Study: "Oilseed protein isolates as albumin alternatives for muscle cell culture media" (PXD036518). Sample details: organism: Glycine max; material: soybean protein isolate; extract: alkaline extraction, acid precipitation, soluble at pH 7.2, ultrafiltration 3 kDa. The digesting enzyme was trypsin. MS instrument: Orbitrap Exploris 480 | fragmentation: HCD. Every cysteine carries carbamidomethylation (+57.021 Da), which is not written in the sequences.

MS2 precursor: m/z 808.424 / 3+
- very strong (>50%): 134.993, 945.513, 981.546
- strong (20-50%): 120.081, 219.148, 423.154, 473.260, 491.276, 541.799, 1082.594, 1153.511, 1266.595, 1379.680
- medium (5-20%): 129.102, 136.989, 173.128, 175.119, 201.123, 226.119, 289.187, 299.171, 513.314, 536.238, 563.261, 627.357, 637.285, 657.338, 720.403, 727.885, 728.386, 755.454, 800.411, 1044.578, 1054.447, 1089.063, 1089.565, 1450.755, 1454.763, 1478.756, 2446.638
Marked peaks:
289.187 y3 +AAK
720.403 y7
945.513 y9 +PQ
473.260 y9^2
1044.578 y10 +V
1089.063 y21^2
1054.447 b10
1153.511 b11 +V
1266.595 b12 +L
1379.680 b13 +I
1478.756 b14 +V
129.102 y1-H2O
201.123 y2-NH3
219.148 a2
1450.755 a14
226.119 internal-PQ
657.338 internal-PQNFAV
120.081 imm(F)
1089.565 y21^2 13C
Likeliest peptide: VFDGELQEGGVLIVPQNFAVAAK with a sodium ion in place of a proton (+21.982 Da) (unlocalised)
Conf.: low, 40%
Neutral mass: 2422.250 Da